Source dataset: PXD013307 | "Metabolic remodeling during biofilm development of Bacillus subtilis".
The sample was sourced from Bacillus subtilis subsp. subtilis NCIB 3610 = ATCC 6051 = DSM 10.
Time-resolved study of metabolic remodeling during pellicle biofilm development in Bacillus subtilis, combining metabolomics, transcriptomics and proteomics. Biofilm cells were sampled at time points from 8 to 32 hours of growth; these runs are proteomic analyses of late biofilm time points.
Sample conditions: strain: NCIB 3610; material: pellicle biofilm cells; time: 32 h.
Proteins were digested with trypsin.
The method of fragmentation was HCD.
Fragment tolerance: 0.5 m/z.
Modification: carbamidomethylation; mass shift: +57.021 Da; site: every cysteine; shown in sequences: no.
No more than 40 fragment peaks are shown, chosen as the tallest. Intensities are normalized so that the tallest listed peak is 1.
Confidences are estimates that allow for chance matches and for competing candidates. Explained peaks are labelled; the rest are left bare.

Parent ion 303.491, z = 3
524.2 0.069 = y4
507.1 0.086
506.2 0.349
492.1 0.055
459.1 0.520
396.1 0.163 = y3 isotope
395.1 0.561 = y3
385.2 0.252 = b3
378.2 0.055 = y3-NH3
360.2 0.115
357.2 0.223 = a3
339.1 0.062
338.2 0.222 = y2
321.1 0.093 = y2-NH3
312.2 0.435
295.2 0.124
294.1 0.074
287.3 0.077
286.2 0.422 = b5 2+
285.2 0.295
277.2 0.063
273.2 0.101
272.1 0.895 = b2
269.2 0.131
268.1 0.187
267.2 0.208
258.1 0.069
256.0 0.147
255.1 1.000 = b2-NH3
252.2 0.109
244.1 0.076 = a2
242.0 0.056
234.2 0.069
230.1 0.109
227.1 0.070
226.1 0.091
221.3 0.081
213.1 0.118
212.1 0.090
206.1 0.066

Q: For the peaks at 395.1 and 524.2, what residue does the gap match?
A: The gap comes to 129.1. The residue that fits is glutamate (E), residue mass 129.0.

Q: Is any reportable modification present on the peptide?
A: No modifications to list.

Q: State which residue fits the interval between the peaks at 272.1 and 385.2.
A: Observed 113.1, residue mass 113.1, matched to leucine or isoleucine (L/I).

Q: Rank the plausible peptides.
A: DRLEGYR (90%)

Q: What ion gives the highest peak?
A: The annotation at m/z 255.1 is b2-NH3, which stands for the first 2 residues (DR), charge 1+ after loss of ammonia.

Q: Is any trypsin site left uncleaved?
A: The number of missed sites is 1: after R2.

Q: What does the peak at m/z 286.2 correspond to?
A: For m/z 286.2, the assignment is b5 2+: the first 5 residues (DRLEG), charge 2+.